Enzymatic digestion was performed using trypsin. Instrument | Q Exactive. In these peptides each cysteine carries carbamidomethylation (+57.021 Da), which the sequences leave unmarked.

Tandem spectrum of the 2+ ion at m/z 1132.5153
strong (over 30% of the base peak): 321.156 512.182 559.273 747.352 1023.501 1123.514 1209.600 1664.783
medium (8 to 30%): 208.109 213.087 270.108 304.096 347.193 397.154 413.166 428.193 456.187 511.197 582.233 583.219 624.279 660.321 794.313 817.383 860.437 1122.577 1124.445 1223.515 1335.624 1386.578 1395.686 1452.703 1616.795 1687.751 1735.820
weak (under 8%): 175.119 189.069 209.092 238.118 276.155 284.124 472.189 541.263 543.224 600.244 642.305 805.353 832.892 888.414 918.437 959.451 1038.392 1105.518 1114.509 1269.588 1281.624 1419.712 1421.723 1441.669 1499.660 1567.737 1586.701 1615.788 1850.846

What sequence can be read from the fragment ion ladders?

The precursor has m/z 1132.5153 and charge 2+, which gives a neutral mass of 2263.016 Da.

From a start of water plus a proton (19.018), the y ions read from the C-terminal end:
y2 276.155: +257.137 = perhaps E + K, or R + T (order unknown)
y3 347.193: +71.038 = A
y5 559.273: +212.080 = perhaps D + P (order unknown)
y6 660.321: +101.048 = T
y7 747.352: +87.031 = S
y8 860.437: +113.085 = L/I
y9 1023.501: +163.064 = Y
y10 1122.577: +99.076 = V
y11 1209.600: +87.023 = S
y12 1395.686: +186.086 = W
y13 1452.703: +57.017 = G
y14 1567.737: +115.034 = D
y15 1664.783: +97.046 = P
y16 1735.820: +71.037 = A
y17 1850.846: +115.026 = D
The whole peptide (MH+) lies 413.18 above the last y ion, matching an unassigned stretch

These singly charged ions give only part of the sequence: (413.18 Da)DAPDGWSVYLST(212.080 Da)A(257.137 Da). Read L as L or I.

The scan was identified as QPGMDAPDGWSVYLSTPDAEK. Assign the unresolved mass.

- QPGM: calculated 413.173, observed 413.18
- PD: calculated 212.080, observed 212.080
- EK: calculated 257.138, observed 257.137
Calculated mass 2263.010 Da; observed 2263.016 Da.

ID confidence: 99%
Peaks accounted for:
y2: 276.155
y3: 347.193
y5: 559.273
y6: 660.321
y7: 747.352
y8: 860.437
y9: 1023.501
y10: 1122.577
y11: 1209.600
y12: 1395.686
y13: 1452.703
y14: 1567.737
y15: 1664.783
y15++: 832.892
y16: 1735.820
y17: 1850.846
b6: 600.244
y5-H2O: 541.263
y6-H2O: 642.305
b2-H2O: 208.109
b2-NH3: 209.092
b4-NH3: 397.154
b5-H2O: 511.197
b5-NH3: 512.182
b6-H2O: 582.233
b6-NH3: 583.219
b8-H2O: 794.313
b10-NH3: 1038.392
b11-H2O: 1124.445
b12-H2O: 1223.515
b13-H2O: 1386.578
b14-H2O: 1499.660
b15-H2O: 1586.701
b16-H2O: 1687.751
parent-H2O++: 1123.514
internal GM: 189.069
internal PD: 213.087
internal PDG: 270.108
internal DAP: 284.124
internal GMD: 304.096
internal PDAE: 413.166
internal PDGW: 456.187
internal PGMDA: 472.189
internal PDGWS: 543.224